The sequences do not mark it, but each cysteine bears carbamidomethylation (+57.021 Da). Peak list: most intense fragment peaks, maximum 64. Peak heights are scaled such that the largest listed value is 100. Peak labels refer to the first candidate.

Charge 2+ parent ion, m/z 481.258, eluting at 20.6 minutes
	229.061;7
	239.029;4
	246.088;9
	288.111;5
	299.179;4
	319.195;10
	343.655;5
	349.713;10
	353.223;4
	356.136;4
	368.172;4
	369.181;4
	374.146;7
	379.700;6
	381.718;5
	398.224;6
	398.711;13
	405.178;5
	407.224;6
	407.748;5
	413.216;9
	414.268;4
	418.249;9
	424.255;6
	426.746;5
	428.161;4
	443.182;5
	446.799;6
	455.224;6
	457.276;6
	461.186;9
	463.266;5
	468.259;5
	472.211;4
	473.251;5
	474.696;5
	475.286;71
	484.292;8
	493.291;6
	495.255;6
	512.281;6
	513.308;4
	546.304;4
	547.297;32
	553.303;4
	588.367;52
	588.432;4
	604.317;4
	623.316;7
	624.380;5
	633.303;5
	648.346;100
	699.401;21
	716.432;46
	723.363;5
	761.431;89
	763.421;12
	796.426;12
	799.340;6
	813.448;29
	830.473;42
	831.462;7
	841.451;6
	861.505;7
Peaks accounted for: 319.195: y3 +TAK, 475.286: y5 +GV, 588.367: y6 +L, 716.432: y7 +Q, 830.473: y8 +N, 246.088: b2 +MN, 374.146: b3 +Q, 457.276: y5-H2O, 699.401: y7-NH3, 349.713: y7-H2O²⁺, 813.448: y8-NH3, 407.224: y8-NH3²⁺, 229.061: b2-NH3, 356.136: b3-H2O
Peptide: MNQLGVTAK (99%)
Molecular formula: C40H72N12O13S
Monoisotopic mass: 960.5063 Da
Intensity explained: 39%
Bond coverage: 5 of 8
Protein: D-xylose 1-dehydrogenase (CCNA_03279, A0A0H3CBY5)
Protein positions: 52-60
Species: Caulobacter vibrioides
Residues whose order the peaks leave open: G5-V6, T7-K9

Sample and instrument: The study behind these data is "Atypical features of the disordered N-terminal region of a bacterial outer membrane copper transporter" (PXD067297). The sample originates from Caulobacter vibrioides NA1000. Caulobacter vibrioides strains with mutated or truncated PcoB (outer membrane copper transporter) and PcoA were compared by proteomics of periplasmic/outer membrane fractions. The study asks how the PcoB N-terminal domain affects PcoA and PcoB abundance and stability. The sample: strain: NA1000; medium: PYE. The peptides come from proteins digested with trypsin. The measurements were made on timsTOF Pro.